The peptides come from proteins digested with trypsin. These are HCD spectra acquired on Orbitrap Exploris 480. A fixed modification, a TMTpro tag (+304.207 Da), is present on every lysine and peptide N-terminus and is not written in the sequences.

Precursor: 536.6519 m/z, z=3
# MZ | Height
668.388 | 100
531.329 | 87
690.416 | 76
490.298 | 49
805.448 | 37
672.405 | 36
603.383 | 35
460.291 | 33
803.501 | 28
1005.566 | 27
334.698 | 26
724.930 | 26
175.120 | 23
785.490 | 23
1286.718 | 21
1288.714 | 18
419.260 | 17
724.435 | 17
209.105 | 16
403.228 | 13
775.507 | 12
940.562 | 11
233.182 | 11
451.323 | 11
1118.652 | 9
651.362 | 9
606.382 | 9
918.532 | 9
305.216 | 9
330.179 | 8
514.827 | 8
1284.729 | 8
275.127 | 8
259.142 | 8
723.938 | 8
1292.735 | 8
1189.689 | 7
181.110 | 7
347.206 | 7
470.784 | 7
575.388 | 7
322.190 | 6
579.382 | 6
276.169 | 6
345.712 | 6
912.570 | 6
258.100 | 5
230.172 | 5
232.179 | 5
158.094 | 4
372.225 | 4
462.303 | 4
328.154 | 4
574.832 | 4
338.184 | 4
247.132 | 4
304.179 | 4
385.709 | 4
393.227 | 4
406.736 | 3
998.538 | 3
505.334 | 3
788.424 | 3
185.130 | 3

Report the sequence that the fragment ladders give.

A precursor at m/z 536.6519 with charge 3+ means a neutral mass of 1606.934 Da.

y series, reading in from the C-terminus, initial value water plus a proton (19.018):
y1 175.120: +156.102 = R
y2 276.169: +101.049 = T
y3 347.206: +71.037 = A
y4 460.291: +113.085 = L/I
y5 531.329: +71.038 = A
y6 668.388: +137.059 = H
y7 805.448: +137.060 = H
y8 918.532: +113.084 = L/I
y9 1005.566: +87.034 = S
y10 1118.652: +113.086 = L/I
y11 1189.689: +71.037 = A
Between the last y ion and the whole peptide (MH+): 418.25 = N with the terminal +304.21

The b series is read from the N-terminus and starts from a proton (1.007):
b1 419.260: +418.253 = N with the terminal +304.21
b2 490.298: +71.038 = A
b3 603.383: +113.085 = L/I
b4 690.416: +87.033 = S
b5 803.501: +113.085 = L/I
b6 940.562: +137.061 = H

The matched peptide is NAISIHHALATR, calculated mass 1606.923 Da. Telling L from I takes more than these masses.

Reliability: confident, 99%
Annotation: y1 = 175.12, y2 = 276.17, y3 = 347.21, y4 = 460.29, y5 = 531.33, y6 = 668.39, y6++ = 334.70, y7 = 805.45, y7++ = 403.23, y8 = 918.53, y9 = 1005.57, y10 = 1118.65, y11 = 1189.69, b1 = 419.26, b2 = 490.30, b3 = 603.38, b4 = 690.42, b5 = 803.50, b6 = 940.56, b6++ = 470.78, b8++ = 574.83, y1-NH3 = 158.09, y2-NH3 = 259.14, y3-NH3 = 330.18, y6-NH3 = 651.36, y7-NH3 = 788.42, b4-H2O = 672.41, b5-H2O = 785.49, a2 = 462.30, a3 = 575.39, a5 = 775.51, a6 = 912.57, internal HA-CO = 181.11, internal AI = 185.13, internal HA = 209.11, internal HH-CO = 247.13, internal HH = 275.13, internal HAL = 322.19, internal SIH = 338.18, internal HALA = 393.23, cleaved tag = 305.22